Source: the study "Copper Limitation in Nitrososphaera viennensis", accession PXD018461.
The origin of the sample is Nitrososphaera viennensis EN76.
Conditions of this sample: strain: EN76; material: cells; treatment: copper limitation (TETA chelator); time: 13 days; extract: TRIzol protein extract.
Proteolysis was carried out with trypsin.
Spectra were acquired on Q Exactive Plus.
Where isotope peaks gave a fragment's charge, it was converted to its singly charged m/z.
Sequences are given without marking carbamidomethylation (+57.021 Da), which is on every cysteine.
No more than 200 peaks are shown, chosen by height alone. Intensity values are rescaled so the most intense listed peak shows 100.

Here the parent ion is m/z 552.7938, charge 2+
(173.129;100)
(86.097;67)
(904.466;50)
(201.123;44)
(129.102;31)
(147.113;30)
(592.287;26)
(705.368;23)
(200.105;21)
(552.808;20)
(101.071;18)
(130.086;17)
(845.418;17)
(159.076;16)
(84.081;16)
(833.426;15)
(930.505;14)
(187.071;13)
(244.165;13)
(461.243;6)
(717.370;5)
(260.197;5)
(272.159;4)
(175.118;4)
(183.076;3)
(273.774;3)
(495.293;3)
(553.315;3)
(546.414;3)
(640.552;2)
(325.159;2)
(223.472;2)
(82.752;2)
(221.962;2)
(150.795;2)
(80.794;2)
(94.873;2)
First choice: TVAQLMQSAR
Conf.: almost certain, 99%
PTMs: none
Molecular formula: C45H81N15O15S
Monoisotopic mass: 1103.5757 Da
Precursor mass error: -2.4 ppm
Bonds covered: 6 of 9
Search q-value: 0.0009
Protein: Urease subunit gamma (ureA1, A0A060HRA1)
Residues: 52-61
Taxon: Nitrososphaera viennensis
Observed mass: 1103.573 Da
Annotation:
mz,ion
173.129,a2
86.097,imm(L/I)
904.466,y8
201.123,b2
592.287,y5
705.368,y6
101.071,imm(Q)
159.076,internal-SA
833.426,y7
244.165,a3
461.243,y4
272.159,b3
175.118,y1
495.293,b5-H2O